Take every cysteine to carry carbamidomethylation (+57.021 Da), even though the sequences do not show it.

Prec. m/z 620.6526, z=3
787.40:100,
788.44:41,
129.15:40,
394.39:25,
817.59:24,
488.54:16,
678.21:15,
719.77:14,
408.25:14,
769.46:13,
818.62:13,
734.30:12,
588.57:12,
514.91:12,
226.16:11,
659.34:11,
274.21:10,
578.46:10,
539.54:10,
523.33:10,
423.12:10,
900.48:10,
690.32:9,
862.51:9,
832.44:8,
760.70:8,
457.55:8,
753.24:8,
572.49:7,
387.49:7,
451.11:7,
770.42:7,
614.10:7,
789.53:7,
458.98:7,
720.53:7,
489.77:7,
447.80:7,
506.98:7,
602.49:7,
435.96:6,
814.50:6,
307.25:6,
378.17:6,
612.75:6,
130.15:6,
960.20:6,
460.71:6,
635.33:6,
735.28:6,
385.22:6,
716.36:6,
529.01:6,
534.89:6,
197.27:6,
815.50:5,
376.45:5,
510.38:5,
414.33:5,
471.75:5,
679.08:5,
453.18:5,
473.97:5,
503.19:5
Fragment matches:
129.15,y1-H2O
226.16,b2
307.25,b3-H2O
394.39,y6++
408.25,b4-H3PO4
488.54,b9-H3PO4++
514.91,y8++
678.21,y11++
690.32,y5
734.30,b7-H3PO4
735.28,b7-H3PO4 iso1
787.40,y6
788.44,y6 iso1
817.59,y14-H3PO4++
832.44,b7
862.51,b8-H3PO4
900.48,y7
Candidates:
#1 KPVT[+79.9663]PNDKIPEREEK 0.99
PTMs: phosphorylation on T4
Formula: C77H131N22O29P
Precursor error: +9.1 ppm
Matched intensity: 51%
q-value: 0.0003
Source protein: Regulatory protein SIR4 (SIR4, P11978)
Protein positions: 19-33

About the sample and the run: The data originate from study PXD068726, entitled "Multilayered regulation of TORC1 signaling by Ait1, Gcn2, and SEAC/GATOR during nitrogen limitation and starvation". The sample originates from Saccharomyces cerevisiae. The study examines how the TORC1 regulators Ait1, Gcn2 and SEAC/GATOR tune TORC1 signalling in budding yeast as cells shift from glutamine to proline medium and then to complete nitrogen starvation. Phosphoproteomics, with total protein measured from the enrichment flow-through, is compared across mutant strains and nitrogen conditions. Proteins were cut into peptides with trypsin. The experiment used Orbitrap Fusion Lumos as its mass spectrometer. Low-resolution MS/MS; allow 0.5 m/z on fragment masses.